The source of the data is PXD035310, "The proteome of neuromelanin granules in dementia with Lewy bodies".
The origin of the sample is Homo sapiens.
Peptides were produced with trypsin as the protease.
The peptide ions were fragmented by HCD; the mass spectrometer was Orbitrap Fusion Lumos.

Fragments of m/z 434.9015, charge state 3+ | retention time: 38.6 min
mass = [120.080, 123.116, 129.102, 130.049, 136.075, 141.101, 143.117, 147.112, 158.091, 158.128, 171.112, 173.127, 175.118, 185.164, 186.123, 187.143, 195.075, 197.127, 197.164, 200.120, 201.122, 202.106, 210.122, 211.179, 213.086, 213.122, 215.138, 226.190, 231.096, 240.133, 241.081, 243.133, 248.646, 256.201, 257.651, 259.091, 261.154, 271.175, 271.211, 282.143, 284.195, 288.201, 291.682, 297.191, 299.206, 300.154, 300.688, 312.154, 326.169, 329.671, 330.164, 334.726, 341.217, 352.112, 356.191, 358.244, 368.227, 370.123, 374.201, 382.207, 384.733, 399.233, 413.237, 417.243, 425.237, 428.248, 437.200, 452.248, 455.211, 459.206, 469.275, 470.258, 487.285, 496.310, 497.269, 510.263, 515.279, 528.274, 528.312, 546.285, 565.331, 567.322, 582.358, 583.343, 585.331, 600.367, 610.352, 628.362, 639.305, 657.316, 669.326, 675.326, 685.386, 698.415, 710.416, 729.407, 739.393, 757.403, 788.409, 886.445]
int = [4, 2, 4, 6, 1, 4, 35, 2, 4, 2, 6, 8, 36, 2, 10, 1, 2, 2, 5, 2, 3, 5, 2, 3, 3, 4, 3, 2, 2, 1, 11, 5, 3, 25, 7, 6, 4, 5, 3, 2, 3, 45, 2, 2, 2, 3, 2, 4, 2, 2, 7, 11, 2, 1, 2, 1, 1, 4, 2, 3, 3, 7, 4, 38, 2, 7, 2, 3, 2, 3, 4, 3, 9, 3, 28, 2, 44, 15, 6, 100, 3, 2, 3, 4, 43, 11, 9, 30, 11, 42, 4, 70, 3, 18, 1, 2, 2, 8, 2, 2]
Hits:
* (+57.02)-KIESLEEEIR	75%
* K(+57.02)IESLEEEIR	10%
* something unlisted	15%
Localization is not certain.
Protein match: Glial fibrillary acidic protein (GFAP, P14136)
Location: 189-198
Protein's organism: Homo sapiens
Neutral mass: 1301.683 Da
Peak labels for the leading candidate: y1 at 175.118, y2 at 288.201, y3 at 417.243, y4 at 546.285, y5 at 675.326, y6 at 788.409, b1 at 186.123, b2 at 299.206, b3 at 428.248, b4 at 515.279, b5 at 628.362, b6 at 757.403, b7 at 886.445, y1-NH3 at 158.091, y2-NH3 at 271.175, y3-H2O at 399.233, y3-H2O(2+) at 200.120, y4-H2O at 528.274, y5-H2O at 657.316, b2-H2O(2+) at 141.101, b4-H2O at 497.269, b5-H2O at 610.352, b6-H2O at 739.393, a1 at 158.128, a2 at 271.211, a4 at 487.285, a5 at 600.367, a6 at 729.407, int SL-CO at 173.127, int SL at 201.122, int IE-CO at 215.138, int EE-CO at 231.096, int EE-H2O at 241.081, int IE at 243.133, int EE at 259.091, int IES-H2O at 312.154, int IES at 330.164, int ESLE at 459.206